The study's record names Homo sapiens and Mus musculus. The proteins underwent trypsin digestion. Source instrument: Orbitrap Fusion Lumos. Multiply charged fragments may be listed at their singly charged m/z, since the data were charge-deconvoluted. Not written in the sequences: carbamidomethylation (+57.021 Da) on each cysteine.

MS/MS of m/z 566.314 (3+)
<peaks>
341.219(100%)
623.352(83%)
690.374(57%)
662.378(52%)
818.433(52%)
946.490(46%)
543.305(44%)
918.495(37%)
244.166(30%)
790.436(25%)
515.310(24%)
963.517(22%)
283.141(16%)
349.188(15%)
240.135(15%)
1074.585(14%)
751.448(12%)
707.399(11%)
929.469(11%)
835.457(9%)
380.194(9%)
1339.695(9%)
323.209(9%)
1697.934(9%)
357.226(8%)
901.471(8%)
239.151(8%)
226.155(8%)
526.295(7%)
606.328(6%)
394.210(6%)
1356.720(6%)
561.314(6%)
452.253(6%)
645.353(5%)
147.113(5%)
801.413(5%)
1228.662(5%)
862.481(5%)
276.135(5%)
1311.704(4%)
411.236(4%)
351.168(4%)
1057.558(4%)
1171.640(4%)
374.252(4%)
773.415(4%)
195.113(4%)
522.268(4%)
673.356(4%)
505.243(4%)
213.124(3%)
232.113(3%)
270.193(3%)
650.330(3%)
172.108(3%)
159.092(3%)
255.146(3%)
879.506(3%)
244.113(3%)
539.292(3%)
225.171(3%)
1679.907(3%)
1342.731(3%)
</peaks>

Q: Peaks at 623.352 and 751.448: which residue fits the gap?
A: Peak-to-peak difference 128.096; matches lysine (K), residue mass 128.095.

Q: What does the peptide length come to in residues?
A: 14 amino acid residues.

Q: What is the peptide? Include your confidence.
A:
#1 RLSWFQQKPGQPPK, 0.99

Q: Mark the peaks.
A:
- 147.11: y1
- 159.09: imm W
- 195.11: int(PP)
- 226.16: y2-18
- 244.17: y2
- 270.19: b2
- 276.14: int(FQ)
- 283.14: int(PGQ)
- 323.21: y3-18
- 341.22: y3
- 357.23: b3
- 380.19: int(PGQP)
- 411.24: int(QKPG)
- 452.25: y4-17
- 515.31: a4
- 526.30: y5
- 543.31: b4
- 606.33: y6-17
- 623.35: y6
- 662.38: a5
- 690.37: b5
- 751.45: y7
- 790.44: a6
- 801.41: b6-17
- 818.43: b6
- 862.48: y8-17
- 879.51: y8
- 918.50: a7
- 929.47: b7-17
- 946.49: b7
- 1057.56: b8-17
- 1074.59: b8
- 1171.64: b9
- 1228.66: b10
- 1339.70: b11-17
- 1356.72: b11

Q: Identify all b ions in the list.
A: b2, b3, b4, b5, b6, b7, b8, b9, b10 and b11.

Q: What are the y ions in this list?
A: y1, y2, y3, y5, y6, y7 and y8.

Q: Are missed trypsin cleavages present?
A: The missed-cleavage count is 1, with no cut after R1.